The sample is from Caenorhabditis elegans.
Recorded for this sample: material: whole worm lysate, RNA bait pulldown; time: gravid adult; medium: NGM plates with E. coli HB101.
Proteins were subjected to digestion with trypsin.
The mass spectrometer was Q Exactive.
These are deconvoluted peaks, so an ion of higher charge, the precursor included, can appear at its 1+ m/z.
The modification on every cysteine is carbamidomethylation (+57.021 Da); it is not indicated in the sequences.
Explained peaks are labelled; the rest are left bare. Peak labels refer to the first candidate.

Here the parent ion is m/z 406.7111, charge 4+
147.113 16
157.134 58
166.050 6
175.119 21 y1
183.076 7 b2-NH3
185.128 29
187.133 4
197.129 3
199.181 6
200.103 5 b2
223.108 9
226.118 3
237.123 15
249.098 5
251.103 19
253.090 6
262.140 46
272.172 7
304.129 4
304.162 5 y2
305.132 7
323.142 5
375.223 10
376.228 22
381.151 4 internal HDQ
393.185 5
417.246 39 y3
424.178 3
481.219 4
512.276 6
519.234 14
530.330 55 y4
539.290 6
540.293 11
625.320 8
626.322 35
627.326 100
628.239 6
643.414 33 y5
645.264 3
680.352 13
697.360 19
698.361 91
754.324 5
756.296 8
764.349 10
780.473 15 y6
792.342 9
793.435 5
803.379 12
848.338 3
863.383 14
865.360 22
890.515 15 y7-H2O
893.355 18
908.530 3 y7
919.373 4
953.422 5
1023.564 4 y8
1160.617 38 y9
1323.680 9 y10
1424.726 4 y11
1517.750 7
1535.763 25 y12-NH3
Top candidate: AQTYHDQHLILER
How sure: firm, 99%
Modifications: none; Elemental formula: C71H110N22O22; Monoisotopic mass: 1622.8165 Da; Bond coverage: 11 of 12; Stretches of unproven order: A1-Q2